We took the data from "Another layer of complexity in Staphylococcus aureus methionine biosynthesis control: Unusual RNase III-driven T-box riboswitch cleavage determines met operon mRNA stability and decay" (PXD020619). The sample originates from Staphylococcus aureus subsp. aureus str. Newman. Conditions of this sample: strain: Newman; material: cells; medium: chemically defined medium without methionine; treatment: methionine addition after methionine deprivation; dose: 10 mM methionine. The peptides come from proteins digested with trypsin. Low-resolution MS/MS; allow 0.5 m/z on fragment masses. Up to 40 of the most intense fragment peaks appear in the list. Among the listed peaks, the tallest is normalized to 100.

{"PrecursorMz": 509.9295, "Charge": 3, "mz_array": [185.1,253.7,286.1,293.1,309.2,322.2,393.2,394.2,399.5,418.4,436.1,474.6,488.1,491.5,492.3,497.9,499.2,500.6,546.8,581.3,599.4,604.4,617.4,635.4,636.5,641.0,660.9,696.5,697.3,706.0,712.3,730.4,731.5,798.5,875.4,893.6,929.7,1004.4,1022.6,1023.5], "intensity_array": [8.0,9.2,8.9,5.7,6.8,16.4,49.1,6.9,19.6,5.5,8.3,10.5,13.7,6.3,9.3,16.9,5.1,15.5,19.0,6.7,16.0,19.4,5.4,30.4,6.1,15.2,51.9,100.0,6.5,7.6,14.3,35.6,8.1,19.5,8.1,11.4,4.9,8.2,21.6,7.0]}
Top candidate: K[Label:13C(6)15N(2)]ALDYMYEIAHR[Label:13C(6)15N(4)], probability 99%
Elemental formula: C56[13C]12H104N12[15N]6O19S | Calculated mass: 1526.7671 Da | Error: -0.2 ppm | Explained intensity: 72% | Protein match: Putative dipeptidase SAV1751 (SAV1751, Q7A2R1) | Protein's organism: Staphylococcus aureus
Fragment matches:
* 185.1 = y1
* 253.7 = y4(2+)
* 322.2 = y2
* 393.2 = y3
* 394.2 = y3+i
* 418.4 = b4-H2O
* 546.8 = y8(2+)
* 581.3 = b5-H2O
* 599.4 = b5
* 604.4 = y9(2+)
* 617.4 = y5-H2O
* 635.4 = y5
* 636.5 = y5+i
* 660.9 = y10(2+)
* 696.5 = y11(2+)
* 730.4 = b6
* 731.5 = b6+i
* 798.5 = y6
* 875.4 = b7-H2O
* 893.6 = b7
* 929.7 = y7
* 1022.6 = b8
* 1023.5 = b8+i